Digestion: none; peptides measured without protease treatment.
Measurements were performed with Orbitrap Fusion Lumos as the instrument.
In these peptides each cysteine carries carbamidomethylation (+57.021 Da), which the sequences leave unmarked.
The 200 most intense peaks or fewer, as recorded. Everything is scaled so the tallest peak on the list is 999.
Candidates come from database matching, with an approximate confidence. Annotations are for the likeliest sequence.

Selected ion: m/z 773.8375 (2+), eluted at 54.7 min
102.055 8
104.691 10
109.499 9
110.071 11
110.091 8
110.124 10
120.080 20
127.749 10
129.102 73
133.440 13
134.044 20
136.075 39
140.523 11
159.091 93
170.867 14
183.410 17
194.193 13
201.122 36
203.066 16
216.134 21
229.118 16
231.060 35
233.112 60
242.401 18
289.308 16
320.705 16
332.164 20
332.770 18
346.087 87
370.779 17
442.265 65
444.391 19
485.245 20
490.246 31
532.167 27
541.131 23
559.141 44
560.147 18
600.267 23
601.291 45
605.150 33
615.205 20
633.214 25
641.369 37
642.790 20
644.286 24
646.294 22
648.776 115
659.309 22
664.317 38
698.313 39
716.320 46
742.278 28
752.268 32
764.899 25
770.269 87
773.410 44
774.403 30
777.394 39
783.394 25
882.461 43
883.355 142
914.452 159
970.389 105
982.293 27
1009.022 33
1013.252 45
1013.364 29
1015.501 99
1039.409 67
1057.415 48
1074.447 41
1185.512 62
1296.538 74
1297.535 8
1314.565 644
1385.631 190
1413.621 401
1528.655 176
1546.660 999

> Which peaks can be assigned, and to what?
102.055 E immonium, 110.071 H immonium, 134.044 y1, 159.091 W immonium, 201.122 internal-LS, 203.066 a2, 216.134 internal-SK, 229.118 internal-EV, 231.060 b2, 233.112 y2, 346.087 b3, 490.246 y4, 532.167 b4, 601.291 y10++, 615.205 b5-H2O, 633.214 b5, 646.294 y6-H2O, 648.776 b11-H2O++, 664.317 y6, 698.313 b12-H2O++, 716.320 y12++, 742.278 a6, 752.268 b6-H2O, 770.269 b6, 777.394 y7, 883.355 b7, 914.452 y8, 970.389 b8, 1015.501 y9, 1039.409 b9-H2O, 1057.415 b9, 1185.512 b10, 1296.538 b11-H2O, 1297.535 b11-H2O isotope, 1314.565 b11, 1385.631 a12, 1413.621 b12, 1546.660 p

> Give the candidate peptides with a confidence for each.
1) DDDWTHLSSKEVD (99%)

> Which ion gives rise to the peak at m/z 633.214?
m/z 633.214 represents b5, namely the first 5 residues (DDDWT), charge 1+.

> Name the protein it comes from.
Sequestosome-1 (SQSTM1, Q13501, Homo sapiens), residues 335 to 347.

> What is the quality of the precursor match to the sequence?
We calculate m/z 773.8364, so the error is +1.4 ppm.